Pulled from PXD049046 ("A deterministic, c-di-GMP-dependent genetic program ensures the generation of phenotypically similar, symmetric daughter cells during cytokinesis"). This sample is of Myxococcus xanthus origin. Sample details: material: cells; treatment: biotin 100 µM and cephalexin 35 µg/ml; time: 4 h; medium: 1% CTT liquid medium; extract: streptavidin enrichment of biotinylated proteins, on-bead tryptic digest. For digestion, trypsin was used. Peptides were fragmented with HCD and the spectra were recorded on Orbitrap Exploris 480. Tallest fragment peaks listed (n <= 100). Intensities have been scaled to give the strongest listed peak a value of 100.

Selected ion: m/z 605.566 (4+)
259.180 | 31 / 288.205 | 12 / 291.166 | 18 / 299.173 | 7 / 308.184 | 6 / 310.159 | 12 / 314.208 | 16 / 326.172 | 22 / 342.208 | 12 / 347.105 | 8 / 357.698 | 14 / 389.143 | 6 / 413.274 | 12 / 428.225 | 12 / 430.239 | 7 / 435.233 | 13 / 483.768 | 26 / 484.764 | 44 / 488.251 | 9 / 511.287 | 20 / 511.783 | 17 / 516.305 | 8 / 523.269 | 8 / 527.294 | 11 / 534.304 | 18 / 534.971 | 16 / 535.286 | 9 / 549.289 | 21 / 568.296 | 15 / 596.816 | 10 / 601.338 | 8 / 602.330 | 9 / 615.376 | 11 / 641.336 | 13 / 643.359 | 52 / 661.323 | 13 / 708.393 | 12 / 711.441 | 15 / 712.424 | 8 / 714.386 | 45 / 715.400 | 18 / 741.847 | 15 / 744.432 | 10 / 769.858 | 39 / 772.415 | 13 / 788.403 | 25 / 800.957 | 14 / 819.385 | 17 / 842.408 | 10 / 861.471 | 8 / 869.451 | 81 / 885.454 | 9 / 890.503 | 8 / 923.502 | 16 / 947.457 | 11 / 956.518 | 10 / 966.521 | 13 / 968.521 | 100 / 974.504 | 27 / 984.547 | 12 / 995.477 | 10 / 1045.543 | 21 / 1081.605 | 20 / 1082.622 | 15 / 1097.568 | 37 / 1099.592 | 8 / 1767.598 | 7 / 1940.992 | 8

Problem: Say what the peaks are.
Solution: 291.17 (y(3)), 527.29 (y(5)), 641.34 (y(6)), 788.40 (y(7)), 974.50 (y(9)), 1045.54 (y(10)), 523.27 (y(10)(2+)), 596.82 (y(11)(2+)), 661.32 (y(12)(2+)), 769.86 (y(14)(2+)), 819.39 (y(15)(2+)), 947.46 (y(19)(2+)), 314.21 (b(3)), 413.27 (b(4)), 711.44 (b(8)), 869.45 (y(8)-H2O), 435.23 (y(8)-H2O(2+)), 995.48 (y(20)-NH3(2+)), 299.17 (internal LGAG), 347.11 (internal GC[+57.0215]E)

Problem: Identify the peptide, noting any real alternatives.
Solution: SIIVLGAGAVGC[+57.0215]EFASVFNHVGSK, probability 0.98

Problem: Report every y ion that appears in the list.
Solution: y3, y5, y6, y7, y9, y10, y11, y12, y14, y15 and y19.

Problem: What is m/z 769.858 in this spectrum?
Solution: m/z: 769.858 | Ion: y(14)(2+) | Description: the last 14 residues (GCEFASVFNHVGSK), charge 2+

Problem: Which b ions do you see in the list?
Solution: b3, b4 and b8.